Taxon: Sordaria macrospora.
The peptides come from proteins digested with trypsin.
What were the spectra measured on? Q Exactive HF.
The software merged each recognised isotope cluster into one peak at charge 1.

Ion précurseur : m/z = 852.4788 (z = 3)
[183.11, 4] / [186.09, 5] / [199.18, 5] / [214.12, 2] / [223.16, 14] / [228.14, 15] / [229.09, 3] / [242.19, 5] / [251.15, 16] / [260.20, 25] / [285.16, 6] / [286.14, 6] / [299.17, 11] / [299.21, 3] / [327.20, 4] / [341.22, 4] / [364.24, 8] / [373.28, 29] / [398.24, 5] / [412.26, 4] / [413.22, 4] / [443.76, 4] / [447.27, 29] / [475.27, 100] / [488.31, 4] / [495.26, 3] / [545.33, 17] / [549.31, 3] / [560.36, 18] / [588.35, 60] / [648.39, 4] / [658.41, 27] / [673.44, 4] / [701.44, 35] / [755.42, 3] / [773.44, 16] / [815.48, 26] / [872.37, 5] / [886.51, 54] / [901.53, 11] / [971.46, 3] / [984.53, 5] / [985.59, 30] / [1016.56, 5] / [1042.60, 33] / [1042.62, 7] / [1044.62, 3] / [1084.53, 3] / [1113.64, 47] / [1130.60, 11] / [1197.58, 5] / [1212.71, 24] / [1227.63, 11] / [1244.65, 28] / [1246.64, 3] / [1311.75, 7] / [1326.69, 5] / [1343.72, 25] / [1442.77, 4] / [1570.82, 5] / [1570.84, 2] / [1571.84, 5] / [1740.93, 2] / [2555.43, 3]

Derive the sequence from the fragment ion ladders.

Precursor (3+) at m/z 852.4788: neutral mass 2554.415 Da.

From a start of water plus a proton (19.018), the y ions read from the C-terminal end:
y2 260.20: +241.18 = perhaps K + L/I (order unknown)
y3 373.28: +113.08 = L/I
y4 488.31: +115.03 = D
y5 545.33: +57.02 = G
y6 658.41: +113.08 = L/I
y7 773.44: +115.03 = D
y8 901.53: +128.09 = K
y9 1016.56: +115.03 = D
y10 1130.60: +114.04 = N
y11 1244.65: +114.05 = N
y12 1343.72: +99.07 = V
y? 1570.84: +227.12 = perhaps A + R, or L/I + N, or Q + V (order unknown)
End of the y ladder to MH+: 984.58 = an unassigned stretch

The b ions, taken from the N-terminus, build up from a proton (1.007):
b? 475.27: +474.26 = an unassigned stretch
b? 588.35: +113.08 = L/I
b? 701.44: +113.09 = L/I
b? 815.48: +114.04 = N
b? 886.51: +71.03 = A
b? 985.59: +99.08 = V
b? 1042.60: +57.01 = G
b? 1113.64: +71.04 = A
b? 1212.71: +99.07 = V

What the steps support is {474.26}LLNAVGAVVNNDKDLGDL{241.18}; they leave the rest open. I and L are not distinguished.

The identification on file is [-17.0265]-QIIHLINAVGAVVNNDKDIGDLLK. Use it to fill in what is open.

[-17.0265]-QIIH weighs 474.259, for the gap of 474.26.
LK weighs 241.179, for the gap of 241.18.
The peptide's calculated mass is 2554.412 Da.

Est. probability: 99%
Interpreted peaks: 186.09: internal NA; 214.12: internal VN; 223.16: internal IH-CO; 228.14: internal IN; 229.09: internal NN; 242.19: y2-H2O; 251.15: internal IH; 260.20: y2; 285.16: internal NAV; 286.14: internal DIG; 299.17: internal INA; 327.20: internal VGAV; 341.22: internal LIN; 364.24: internal IIH; 373.28: y3; 398.24: internal INAV; 412.26: internal LINA; 443.76: b8 2+; 447.27: a4; 475.27: b4; 488.31: y4; 545.33: y5; 560.36: a5; 588.35: b5; 658.41: y6; 673.44: a6; 701.44: b6; 755.42: y7-H2O; 773.44: y7; 815.48: b7; 886.51: b8; 901.53: y8; 985.59: b9; 1016.56: y9; 1042.60: b10; 1113.64: b11; 1130.60: y10; 1212.71: b12; 1227.63: y11-NH3; 1244.65: y11; 1326.69: y12-NH3; 1343.72: y12; 1570.84: y15; 2555.43: precursor